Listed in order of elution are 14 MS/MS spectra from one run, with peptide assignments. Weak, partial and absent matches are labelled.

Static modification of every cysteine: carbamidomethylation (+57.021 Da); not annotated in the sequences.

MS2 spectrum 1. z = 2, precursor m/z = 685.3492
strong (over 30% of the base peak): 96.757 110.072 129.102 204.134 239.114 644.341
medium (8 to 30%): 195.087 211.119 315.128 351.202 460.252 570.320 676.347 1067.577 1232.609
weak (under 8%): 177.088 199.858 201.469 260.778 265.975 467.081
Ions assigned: y2 +GK (204.134), y5 +ANA (460.252), y13 (1232.609), b2 +HT (239.114), y1-H2O (129.102), a2 (211.119), parent-H2O^2 (676.347), imm(H) (110.072)
Peptide call: HTGPGILSM(+15.99)ANAGK
Confidence: 0.90
Modifications: oxidation on M9; Share of listed intensity explained: 63%; Precursor neutral mass: 1368.684 Da

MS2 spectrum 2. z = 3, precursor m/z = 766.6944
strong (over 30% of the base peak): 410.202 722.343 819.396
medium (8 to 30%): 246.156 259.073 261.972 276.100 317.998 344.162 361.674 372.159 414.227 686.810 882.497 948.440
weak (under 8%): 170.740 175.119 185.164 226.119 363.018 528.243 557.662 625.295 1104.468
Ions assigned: y1 +R (175.119), y2 +A (246.156), y5 +YSE (625.295), y6 +P (722.343), y6^2 (361.674), y7 +P (819.396), y7^2 (410.202), y8 +E (948.440), b2 +QM(+15.99) (276.100), b2-NH3 (259.073), b3-NH3 (372.159), b5-NH3 (528.243)
Peptide call: QM(+15.99)IVGINKM(+15.99)DSTEPPYSEAR
Confidence: 0.90
Modifications: oxidation on M2 and oxidation on M9; Share of listed intensity explained: 73%; Precursor neutral mass: 2297.061 Da

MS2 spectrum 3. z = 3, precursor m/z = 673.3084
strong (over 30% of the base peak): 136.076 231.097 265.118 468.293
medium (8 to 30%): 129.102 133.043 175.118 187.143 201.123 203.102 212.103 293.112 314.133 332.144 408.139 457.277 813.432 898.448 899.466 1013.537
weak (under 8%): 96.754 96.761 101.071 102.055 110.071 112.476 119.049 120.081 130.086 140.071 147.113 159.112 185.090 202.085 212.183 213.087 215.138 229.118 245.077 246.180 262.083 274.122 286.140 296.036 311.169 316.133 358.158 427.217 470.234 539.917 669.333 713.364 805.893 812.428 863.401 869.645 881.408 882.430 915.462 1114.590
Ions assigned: y1 +K (147.113), y2 +V (246.180), y4 +PN (457.277), y8 (915.462), y12^2 (669.333), y14^2 +IC (805.893), y15^2 +D (863.401), b2 +YE (293.112), b3 +D (408.139), y1-H2O (129.102), y1-NH3 (130.086), y8-NH3 (898.448), a2 (265.118), internal PST (286.140), internal NVP (311.169), internal EDI (358.158), imm(E) (102.055), imm(H) (110.071), imm(C(cam)) (133.043), imm(Y) (136.076)
Peptide call: YEDICPSTHNMNVPNVK
Confidence: 0.90
Modifications: only the fixed ones; Share of listed intensity explained: 43%; Precursor neutral mass: 2016.903 Da

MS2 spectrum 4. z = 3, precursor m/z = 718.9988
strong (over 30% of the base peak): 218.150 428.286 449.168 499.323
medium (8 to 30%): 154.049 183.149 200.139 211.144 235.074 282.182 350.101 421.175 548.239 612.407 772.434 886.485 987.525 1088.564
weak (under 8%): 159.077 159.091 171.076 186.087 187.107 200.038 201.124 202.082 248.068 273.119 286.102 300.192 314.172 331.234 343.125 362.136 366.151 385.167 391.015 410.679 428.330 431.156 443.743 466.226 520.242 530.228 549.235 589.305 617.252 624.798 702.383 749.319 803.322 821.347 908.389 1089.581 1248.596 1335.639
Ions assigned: y2 +AK (218.150), y3 +L (331.234), y4 +P (428.286), y5 +A (499.323), y6 +L (612.407), y7 +C (772.434), y8 +N (886.485), y8^2 (443.743), y9 +T (987.525), y10 +T (1088.564), y11 +C (1248.596), y12 +S (1335.639), b2 +SM(+15.99) (235.074), b3 +D (350.101), b4 +V (449.168), b5 +V (548.239), b7 +SN (749.319), y2-H2O (200.139), y2-NH3 (201.124), b2-CH4SO (171.076), b3-CH4SO (286.102), b4-H2O (431.156), b5-H2O (530.228), b6-H2O (617.252), b8-NH3 (803.322), a4 (421.175), a5 (520.242), internal AS (159.077), internal PL-CO (183.149), internal NA (186.087), internal VS (187.107), internal SN (202.082), internal PL (211.144), internal SC (248.068), internal SNA (273.119), internal LAP (282.182), internal DVV (314.172), internal M(+15.99)DV (362.136)
Peptide call: SM(+15.99)DVVSNASCTTNCLAPLAK
Confidence: 0.99
Modifications: oxidation on M2; Share of listed intensity explained: 88%; Precursor neutral mass: 2153.975 Da

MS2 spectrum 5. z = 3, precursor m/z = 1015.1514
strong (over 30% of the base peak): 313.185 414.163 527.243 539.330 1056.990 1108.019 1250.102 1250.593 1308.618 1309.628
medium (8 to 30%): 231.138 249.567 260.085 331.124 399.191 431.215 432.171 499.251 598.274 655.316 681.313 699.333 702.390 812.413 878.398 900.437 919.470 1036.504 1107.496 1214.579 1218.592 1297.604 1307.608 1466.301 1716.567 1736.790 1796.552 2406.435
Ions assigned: y5 (539.330), y6 +Y (702.390), y11 (1297.604), y18^2 (1056.990), y19^2 +T (1107.496), y21^2 +TL (1214.579), y22^2 +A (1250.102), b3 +SGD (260.085), b4 +A (331.124), b5 +T (432.171), y15-CH4SO (1736.790), b5-H2O (414.163), b6-H2O (527.243), b7-H2O (598.274), b8-H2O (699.333), b9-H2O (812.413), internal PSK (313.185)
Peptide call: SGDATIATLTPSKPM(+15.99)CVESYSEYPPLGR
Confidence: 0.90
Modifications: oxidation on M15; Share of listed intensity explained: 53%; Precursor neutral mass: 3042.432 Da

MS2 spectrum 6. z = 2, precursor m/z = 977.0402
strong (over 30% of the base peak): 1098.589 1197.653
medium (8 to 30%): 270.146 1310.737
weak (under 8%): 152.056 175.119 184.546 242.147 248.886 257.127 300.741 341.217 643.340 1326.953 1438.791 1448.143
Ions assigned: y1 +R (175.119), y10 (1098.589), y11 +V (1197.653), y12 +I (1310.737), y13 +Q (1438.791), b6 (643.340), b3-H2O (270.146), internal QIV (341.217)
Peptide call: ISSVQQIVPALEIANTNR
Confidence: 0.90
Modifications: none; Share of listed intensity explained: 80%; Precursor neutral mass: 1952.066 Da

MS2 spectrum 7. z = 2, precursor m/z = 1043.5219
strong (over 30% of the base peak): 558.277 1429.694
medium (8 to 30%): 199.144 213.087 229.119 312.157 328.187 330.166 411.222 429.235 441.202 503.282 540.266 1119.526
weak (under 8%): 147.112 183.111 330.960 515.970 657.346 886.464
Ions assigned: y1 +K (147.112), y5 (503.282), y10 (1119.526), y13 +PNV (1429.694), b3 +ETV (330.166), b4 +V (429.235), b5 +E (558.277), b6 +V (657.346), b2-H2O (213.087), b3-H2O (312.157), b4-H2O (411.222), b5-H2O (540.266), internal VV (199.144), internal VE (229.119), internal VVE (328.187)
Peptide call: ETVVEVPNVSWDDIGGLEK
Confidence: 0.90
Modifications: none; Share of listed intensity explained: 90%; Precursor neutral mass: 2085.029 Da

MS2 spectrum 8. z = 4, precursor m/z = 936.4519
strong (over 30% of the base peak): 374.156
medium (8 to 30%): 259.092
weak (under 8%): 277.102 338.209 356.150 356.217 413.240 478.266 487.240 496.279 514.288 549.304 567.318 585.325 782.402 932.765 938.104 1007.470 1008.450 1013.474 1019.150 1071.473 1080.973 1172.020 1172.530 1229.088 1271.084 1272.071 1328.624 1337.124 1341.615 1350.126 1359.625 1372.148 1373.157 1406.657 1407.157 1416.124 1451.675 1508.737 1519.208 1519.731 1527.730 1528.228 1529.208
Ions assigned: y2 +EE (277.102), y3 +P (374.156), y4 +I (487.240), b3 +EIL (356.217), b4 +G (413.240), b5 +T (514.288), b6 +A (585.325), y2-H2O (259.092), y26-H2O^2 (1406.657), b3-H2O (338.209), b5-H2O (496.279), b6-H2O (567.318), b8-H2O (782.402), b29-H2O^2 (1527.730), y26-H2O^2+i (1407.157), b29-H2O^2+i (1528.228)
Peptide call: EILGTAQSLGCTVEQQHPHDVIDGINDGSIAIPEE
Confidence: 0.60
Precursor neutral mass: 3741.778 Da

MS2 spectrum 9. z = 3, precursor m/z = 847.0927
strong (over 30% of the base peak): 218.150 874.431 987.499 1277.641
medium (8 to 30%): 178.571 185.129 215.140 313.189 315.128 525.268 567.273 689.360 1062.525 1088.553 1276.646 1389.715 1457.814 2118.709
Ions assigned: y2 +AK (218.150), y8 (874.431), y9 +L (987.499), y10 +T (1088.553), y12 +ST (1276.646), y13 +I (1389.715), b3 +QAL (313.189), b6 +QTF (689.360), b5-NH3 (525.268), internal AL (185.129), internal TL (215.140), internal GQE (315.128), y12+i (1277.641)
Peptide call: QALQTFFGQEISTTLNQDEAVAK
Confidence: 0.90
Modifications: none; Share of listed intensity explained: 80%; Precursor neutral mass: 2538.256 Da

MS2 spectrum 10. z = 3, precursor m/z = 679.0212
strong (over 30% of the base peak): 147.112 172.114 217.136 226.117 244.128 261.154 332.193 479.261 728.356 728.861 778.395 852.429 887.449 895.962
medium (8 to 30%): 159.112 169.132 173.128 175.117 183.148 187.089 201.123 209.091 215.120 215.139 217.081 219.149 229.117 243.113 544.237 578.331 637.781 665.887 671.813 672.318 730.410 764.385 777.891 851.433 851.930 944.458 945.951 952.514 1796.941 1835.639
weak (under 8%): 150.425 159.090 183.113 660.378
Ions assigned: y1 +K (147.112), y2 +N (261.154), y3 +A (332.193), y4 +F (479.261), y5 +V (578.331), y12^2 (665.887), y13^2 +E (730.410), y16^2 +SED (895.962), y17^2 +L (952.514), b15^2 (852.429), y2-NH3 (244.128), y16-NH3^2 (887.449), a2 (217.136), internal LS-CO (173.128), internal LS-H2O (183.113), internal LS (201.123), internal SE (217.081)
Peptide call: MLSEDELRDAALLVFANK
Confidence: 0.99
Modifications: none; Share of listed intensity explained: 49%; Precursor neutral mass: 2034.042 Da

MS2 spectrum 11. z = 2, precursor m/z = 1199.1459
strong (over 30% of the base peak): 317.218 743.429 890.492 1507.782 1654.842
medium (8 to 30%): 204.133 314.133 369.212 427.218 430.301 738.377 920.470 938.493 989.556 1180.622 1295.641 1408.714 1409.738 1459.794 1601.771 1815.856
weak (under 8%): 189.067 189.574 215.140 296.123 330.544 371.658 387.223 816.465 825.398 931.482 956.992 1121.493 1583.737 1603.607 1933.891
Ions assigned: y2 +GK (204.133), y3 +I (317.218), y4 +I (430.301), y7 +PSE (743.429), y8 +F (890.492), y9 +V (989.556), y13 (1459.794), b2 +TL (215.140), b4 +TA (387.223), b7 +VHD (738.377), b8 +S (825.398), b9 +I (938.493), b11 +LE (1180.622), b12 +D (1295.641), b13 +L (1408.714), b14 +V (1507.782), b15 +F (1654.842), b4-H2O (369.212), b9-H2O (920.470), internal PSE-H2O (296.123), internal PSE (314.133), internal PSEI (427.218)
Peptide call: TLTAVHDSILEDLVFPSEIIGK
Confidence: 0.99
Modifications: none; Share of listed intensity explained: 84%; Precursor neutral mass: 2396.277 Da

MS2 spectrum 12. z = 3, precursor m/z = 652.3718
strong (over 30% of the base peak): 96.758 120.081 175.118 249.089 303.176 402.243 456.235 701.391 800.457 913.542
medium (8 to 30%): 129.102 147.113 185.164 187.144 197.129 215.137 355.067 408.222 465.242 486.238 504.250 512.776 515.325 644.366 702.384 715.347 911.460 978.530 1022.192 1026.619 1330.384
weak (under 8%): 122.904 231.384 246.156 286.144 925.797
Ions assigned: y1 +R (175.118), y2 +A (246.156), y3 +G (303.176), y4 +V (402.243), y5 +L (515.325), y6 +E (644.366), y7 +G (701.391), y8 +V (800.457), y9 +L (913.542), y10 +L (1026.619), b2 +M(+15.99)T (249.089), b5 +AIA (504.250), b7 +PN (715.347), b5-H2O (486.238), b9-H2O (911.460), internal LT-CO (187.144), internal LT-H2O (197.129), internal LT (215.137)
Peptide call: M(+15.99)TAIAPNLTLLVGELVGAR
Confidence: 0.99
Modifications: oxidation on M1; Share of listed intensity explained: 60%; Precursor neutral mass: 1954.094 Da

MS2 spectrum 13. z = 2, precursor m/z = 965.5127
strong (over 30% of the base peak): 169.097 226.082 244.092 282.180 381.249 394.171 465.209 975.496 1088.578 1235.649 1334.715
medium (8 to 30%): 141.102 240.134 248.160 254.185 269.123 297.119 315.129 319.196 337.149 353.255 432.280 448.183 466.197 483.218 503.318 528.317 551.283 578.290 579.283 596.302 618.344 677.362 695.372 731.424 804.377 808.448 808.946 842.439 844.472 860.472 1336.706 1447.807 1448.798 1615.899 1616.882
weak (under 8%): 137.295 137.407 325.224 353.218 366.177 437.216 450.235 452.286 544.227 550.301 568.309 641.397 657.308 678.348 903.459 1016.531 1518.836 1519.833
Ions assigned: y2 +TK (248.160), y3 +A (319.196), y4 +I (432.280), y5 +A (503.318), y6 +D (618.344), y7 +I (731.424), y8 +E (860.472), y9 +D (975.496), y10 +I (1088.578), y11 +F (1235.649), y12 +V (1334.715), y13 +I (1447.807), y14 +A (1518.836), y15 +P (1615.899), y15^2 (808.448), b2 +EN (244.092), b3 +A (315.129), b5 +PA (483.218), b6 +I (596.302), b7 +V (695.372), b8 +F (842.439), b2-H2O (226.082), b3-H2O (297.119), b4-H2O (394.171), b5-H2O (465.209), b5-NH3 (466.197), b6-H2O (578.290), b7-H2O (677.362), b7-NH3 (678.348), a6 (568.309), internal AP-CO (141.102), internal AP (169.097), internal APA (240.134), internal PAI (282.180), internal APAI (353.218), internal PAIV (381.249), internal PAIVF (528.317), internal PAIVFI (641.397), y15^2+i (808.946), y13+i (1448.798), y14+i (1519.833)
Peptide call: ENAPAIVFIDEIDAIATK
Confidence: 0.99
Modifications: none; Share of listed intensity explained: 84%; Precursor neutral mass: 1929.011 Da

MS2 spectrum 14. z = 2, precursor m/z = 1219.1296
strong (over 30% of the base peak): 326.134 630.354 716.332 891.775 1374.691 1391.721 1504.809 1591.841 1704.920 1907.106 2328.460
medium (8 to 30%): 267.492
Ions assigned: y5 (630.354), y11 (1391.721), y12 +L (1504.809), y13 +S (1591.841), y14 +L (1704.920), y11-NH3 (1374.691), b6-NH3 (716.332)
Peptide call: QYLNDVLSLQDYILEELNVR
Confidence: 0.90
Modifications: none; Share of listed intensity explained: 68%; Precursor neutral mass: 2436.245 Da

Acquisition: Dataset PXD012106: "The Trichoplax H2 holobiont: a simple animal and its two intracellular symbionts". Organism: Trichoplax sp. H2. Sample details: material: whole animals. Proteins were digested with trypsin. Data were collected with HCD fragmentation on Q Exactive.